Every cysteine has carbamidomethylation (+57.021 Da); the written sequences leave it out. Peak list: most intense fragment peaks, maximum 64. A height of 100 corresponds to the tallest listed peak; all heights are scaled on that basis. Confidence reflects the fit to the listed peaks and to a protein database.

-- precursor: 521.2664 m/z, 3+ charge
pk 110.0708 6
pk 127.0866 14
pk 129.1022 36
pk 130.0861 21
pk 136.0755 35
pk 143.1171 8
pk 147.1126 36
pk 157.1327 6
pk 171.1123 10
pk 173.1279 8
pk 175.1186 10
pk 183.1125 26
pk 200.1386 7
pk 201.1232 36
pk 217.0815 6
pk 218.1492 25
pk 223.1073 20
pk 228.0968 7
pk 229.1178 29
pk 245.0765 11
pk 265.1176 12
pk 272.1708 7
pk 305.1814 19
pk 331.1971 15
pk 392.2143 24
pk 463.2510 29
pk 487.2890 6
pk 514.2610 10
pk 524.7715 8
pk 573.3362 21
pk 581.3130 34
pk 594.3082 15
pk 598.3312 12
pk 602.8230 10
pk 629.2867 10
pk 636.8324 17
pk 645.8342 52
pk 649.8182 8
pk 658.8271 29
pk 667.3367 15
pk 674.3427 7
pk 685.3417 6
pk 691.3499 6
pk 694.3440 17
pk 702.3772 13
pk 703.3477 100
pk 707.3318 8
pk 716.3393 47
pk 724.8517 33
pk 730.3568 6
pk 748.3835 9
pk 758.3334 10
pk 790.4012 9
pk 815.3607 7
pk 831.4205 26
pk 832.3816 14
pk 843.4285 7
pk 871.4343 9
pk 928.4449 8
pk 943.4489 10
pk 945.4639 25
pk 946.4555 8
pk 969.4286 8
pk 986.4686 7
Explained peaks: 147.1126 is y1 +K; 218.1492 is y2 +A; 305.1814 is y3 +S; 392.2143 is y4 +S; 463.2510 is y5 +A; 602.8230 is y11²⁺; 667.3367 is y12²⁺ +E; 724.8517 is y13²⁺ +D; 229.1178 is b2 +LD; 928.4449 is b8; 129.1022 is y1-H2O; 130.0861 is y1-NH3; 200.1386 is y2-H2O; 674.3427 is y7-NH3; 594.3082 is y11-NH3²⁺; 658.8271 is y12-NH3²⁺; 716.3393 is y13-NH3²⁺; 201.1232 is a2; 514.2610 is internal-DELR
Putative peptide: LDELRDEGK[Carbamyl]ASSAK
P(correct): 80%
Other possibilities: [Carbamyl]-LDELRDEGKASSAK [5%]
Organism: Homo sapiens | Neutral mass: 1560.777 Da

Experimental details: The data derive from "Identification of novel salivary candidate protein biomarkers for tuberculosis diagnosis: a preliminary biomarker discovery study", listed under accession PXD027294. The biological source of the sample is Homo sapiens. Recorded for this sample: material: saliva. The protease here was trypsin. MS instrument: Q Exactive | fragmentation: HCD.